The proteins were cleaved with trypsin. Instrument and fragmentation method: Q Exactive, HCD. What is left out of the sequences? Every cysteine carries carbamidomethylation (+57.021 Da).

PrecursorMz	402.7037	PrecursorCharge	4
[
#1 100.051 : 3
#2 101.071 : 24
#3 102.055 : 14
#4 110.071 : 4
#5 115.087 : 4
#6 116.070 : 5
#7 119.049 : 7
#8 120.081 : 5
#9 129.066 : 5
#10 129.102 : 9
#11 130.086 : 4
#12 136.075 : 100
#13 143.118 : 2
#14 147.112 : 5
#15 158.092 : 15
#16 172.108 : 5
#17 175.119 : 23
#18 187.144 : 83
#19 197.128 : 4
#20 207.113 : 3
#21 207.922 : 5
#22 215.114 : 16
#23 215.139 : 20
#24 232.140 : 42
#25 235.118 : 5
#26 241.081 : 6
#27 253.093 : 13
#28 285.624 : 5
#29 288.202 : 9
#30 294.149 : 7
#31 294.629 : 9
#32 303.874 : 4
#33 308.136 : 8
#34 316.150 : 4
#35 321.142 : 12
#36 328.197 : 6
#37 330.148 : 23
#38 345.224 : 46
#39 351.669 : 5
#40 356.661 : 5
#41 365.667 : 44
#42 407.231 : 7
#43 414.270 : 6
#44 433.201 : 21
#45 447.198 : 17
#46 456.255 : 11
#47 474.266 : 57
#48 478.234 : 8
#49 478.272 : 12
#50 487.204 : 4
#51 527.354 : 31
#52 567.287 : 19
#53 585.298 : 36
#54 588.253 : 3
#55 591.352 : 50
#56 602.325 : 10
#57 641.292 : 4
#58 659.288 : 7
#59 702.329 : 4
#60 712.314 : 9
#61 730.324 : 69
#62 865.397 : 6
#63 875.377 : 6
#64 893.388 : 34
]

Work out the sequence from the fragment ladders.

Precursor neutral mass is 1606.786 Da (m/z 402.7037, charge state 4+).

Starting from water plus a proton (19.018), the y series reads from the C-terminus:
y1 175.119: +156.101 = R
y2 232.140: +57.021 = G
y3 345.224: +113.084 = L/I
y4 474.266: +129.042 = E
y5 602.325: +128.059 = Q
Final y -> MH+: 1005.47 = an unresolved gap

From a start of one proton (1.007), the b ions read from the N-terminal end:
b2 253.093: +252.086 = a gap that could be D + H
b4 487.204: +234.111 = a gap that could be A + Y, or F + S, or H + P
b5 588.253: +101.049 = T
b6 659.288: +71.035 = A
b7 730.324: +71.036 = A
b8 893.388: +163.064 = Y

The complement of y 602.325 lies 113.09 from b 893.388: L/I

These singly charged ions give only part of the sequence: {252.086}{234.111}TAAYLQELGR. Read L as L or I.

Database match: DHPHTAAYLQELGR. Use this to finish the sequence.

Gap 252.086 -> DH (252.086)
Gap 234.111 -> PH (234.112)
The peptide's calculated mass is 1606.785 Da.

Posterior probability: 0.99
Identified fragments: {"Q immonium": 101.071, "E immonium": 102.055, "H immonium": 110.071, "Y immonium": 136.075, "y1-17": 158.092, "y1": 175.119, "y2-17": 215.114, "y2": 232.140, "int. HP": 235.118, "b2": 253.093, "b5-18^2": 285.624, "b5^2": 294.629, "b6-18^2": 321.142, "y3-17": 328.197, "b6^2": 330.148, "y3": 345.224, "b7-18^2": 356.661, "b7^2": 365.667, "b8^2": 447.198, "y4-18": 456.255, "y4": 474.266, "b4": 487.204, "y5-17": 585.298, "b5": 588.253, "y5": 602.325, "b6": 659.288, "a7": 702.329, "b7-18": 712.314, "b7": 730.324, "a8": 865.397, "b8-18": 875.377, "b8": 893.388}